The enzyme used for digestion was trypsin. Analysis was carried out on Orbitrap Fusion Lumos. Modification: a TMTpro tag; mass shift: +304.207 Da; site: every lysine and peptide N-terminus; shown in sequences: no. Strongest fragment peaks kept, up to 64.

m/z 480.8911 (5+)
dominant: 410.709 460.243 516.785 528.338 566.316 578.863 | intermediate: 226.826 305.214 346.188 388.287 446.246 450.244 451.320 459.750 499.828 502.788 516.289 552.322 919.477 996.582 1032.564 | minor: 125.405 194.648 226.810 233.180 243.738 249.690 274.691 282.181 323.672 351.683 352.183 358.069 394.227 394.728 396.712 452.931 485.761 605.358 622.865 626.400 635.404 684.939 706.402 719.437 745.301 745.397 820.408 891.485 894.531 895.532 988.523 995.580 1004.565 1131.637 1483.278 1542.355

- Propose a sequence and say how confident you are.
  RDDEVIVLTGKDK
Probability correct: 0.99

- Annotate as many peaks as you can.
  305.21 → tag ion
346.19 → b(3) 2+
410.71 → b(4) 2+
451.32 → y(1)
460.24 → b(5) 2+
499.83 → y(3) 2+
516.79 → b(6) 2+
528.34 → y(4) 2+
566.32 → b(7) 2+
578.86 → y(5) 2+
605.36 → internal-GKD
622.87 → b(8) 2+
626.40 → y(6)-H2O 2+
635.40 → y(6) 2+
684.94 → y(7) 2+
706.40 → internal-TGKD
820.41 → b(4)
891.49 → a(5)
919.48 → b(5)
1004.57 → a(6)
1032.56 → b(6)
1131.64 → b(7)

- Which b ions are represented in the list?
  b3, b4, b5, b6, b7 and b8.

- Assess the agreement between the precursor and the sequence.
  Using the theoretical m/z of 480.8914, one obtains an error of -0.6 ppm.

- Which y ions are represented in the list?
  y1, y3, y4, y5, y6 and y7.